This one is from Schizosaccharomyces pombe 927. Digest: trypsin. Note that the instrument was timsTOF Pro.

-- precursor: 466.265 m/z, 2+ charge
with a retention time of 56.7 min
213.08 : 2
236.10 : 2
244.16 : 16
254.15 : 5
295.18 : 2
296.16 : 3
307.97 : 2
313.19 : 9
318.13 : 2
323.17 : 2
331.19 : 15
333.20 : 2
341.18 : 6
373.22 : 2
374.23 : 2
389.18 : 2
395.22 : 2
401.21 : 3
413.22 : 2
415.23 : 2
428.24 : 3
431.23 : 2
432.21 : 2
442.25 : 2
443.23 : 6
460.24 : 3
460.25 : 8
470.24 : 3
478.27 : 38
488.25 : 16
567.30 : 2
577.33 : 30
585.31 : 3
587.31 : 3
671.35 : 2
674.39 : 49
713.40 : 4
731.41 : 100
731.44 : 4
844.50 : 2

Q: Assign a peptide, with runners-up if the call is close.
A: {"SLGPVFSPK": "99%"}

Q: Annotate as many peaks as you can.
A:
ion	m/z
y2	244.16
int(GPV)	254.15
y3-H2O	313.19
y3	331.19
int(PVFS)	431.23
y4-H2O	460.25
y4	478.27
y5	577.33
y6	674.39
y7-H2O	713.40
y7	731.41

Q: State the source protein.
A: Dolichyl-diphosphooligosaccharide--protein glycosyltransferase subunit wbp1 (wbp1, O59866), residues 81 to 89.